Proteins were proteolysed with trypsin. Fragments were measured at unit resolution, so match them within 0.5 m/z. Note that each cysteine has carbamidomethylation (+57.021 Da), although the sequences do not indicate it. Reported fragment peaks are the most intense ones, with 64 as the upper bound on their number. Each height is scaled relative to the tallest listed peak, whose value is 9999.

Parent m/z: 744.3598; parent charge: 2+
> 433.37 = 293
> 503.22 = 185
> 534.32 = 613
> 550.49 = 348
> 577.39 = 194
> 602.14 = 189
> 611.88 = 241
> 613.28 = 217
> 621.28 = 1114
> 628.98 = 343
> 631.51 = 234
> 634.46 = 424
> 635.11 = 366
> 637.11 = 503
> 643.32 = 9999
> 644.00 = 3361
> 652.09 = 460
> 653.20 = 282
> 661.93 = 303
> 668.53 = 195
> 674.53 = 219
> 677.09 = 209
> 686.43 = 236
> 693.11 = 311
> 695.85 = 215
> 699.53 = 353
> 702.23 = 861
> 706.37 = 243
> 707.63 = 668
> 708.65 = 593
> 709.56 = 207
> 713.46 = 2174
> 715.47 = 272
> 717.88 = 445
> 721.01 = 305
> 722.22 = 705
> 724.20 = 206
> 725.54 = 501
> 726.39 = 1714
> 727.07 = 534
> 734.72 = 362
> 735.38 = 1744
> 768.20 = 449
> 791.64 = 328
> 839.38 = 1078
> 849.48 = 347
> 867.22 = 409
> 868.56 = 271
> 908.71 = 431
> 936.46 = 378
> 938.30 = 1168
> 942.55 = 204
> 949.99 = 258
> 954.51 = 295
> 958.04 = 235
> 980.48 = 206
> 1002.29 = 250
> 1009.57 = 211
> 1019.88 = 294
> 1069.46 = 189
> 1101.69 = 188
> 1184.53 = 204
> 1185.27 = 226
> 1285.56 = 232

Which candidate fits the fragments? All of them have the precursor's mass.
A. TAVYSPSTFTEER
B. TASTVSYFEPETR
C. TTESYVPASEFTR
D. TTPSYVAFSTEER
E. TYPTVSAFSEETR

The answer is D. b and y ion matches: 5 for A, 1 for B, 5 for C, 13 for D and 7 for E.

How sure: near certain, 99%
What each peak is: 643.32 is y11++ | 735.38 is precursor-H2O++ | 938.30 is y8 | 621.28 is y5 | 839.38 is y7 | 702.23 is b7-H2O | 534.32 is y4 | 768.20 is y6 | 867.22 is b8 | 936.46 is b9-H2O | 849.48 is b8-H2O | 954.51 is b9 | 1184.53 is b11